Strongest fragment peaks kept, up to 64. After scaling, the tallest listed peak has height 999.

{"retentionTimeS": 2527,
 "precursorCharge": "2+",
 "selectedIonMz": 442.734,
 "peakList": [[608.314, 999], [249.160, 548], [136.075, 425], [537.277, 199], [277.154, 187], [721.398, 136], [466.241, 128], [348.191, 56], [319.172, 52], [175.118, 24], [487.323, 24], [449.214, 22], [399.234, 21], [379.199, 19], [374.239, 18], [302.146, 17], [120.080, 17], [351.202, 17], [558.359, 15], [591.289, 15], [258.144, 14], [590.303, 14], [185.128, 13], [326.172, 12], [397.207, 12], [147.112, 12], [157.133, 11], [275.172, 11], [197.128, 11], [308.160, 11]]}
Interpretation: YLAAFGSR
Confidence in the match: 0.99
Modifications: none
Formula: C41H61N11O11
Calculated monoisotopic mass: 883.4552 Da
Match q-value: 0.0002
Precursor neutral mass: 883.453 Da
Order not shown by the fragments: G6-S7
Labelled peaks: 608.31 y6; 249.16 a2; 136.08 imm(Y); 537.28 y5; 277.15 b2; 721.40 y7; 466.24 y4; 348.19 b3; 319.17 y3; 175.12 y1; 449.21 y4-NH3; 302.15 y3-NH3; 120.08 imm(F); 591.29 y6-NH3; 590.30 y6-H2O; 185.13 LA internal; 157.13 LA-CO internal

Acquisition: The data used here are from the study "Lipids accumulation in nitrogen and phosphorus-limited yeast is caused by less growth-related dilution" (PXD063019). The study covers Yarrowia lipolytica and Rhodotorula toruloides. Proteolytic enzyme: trypsin. Which fragmentation method? HCD.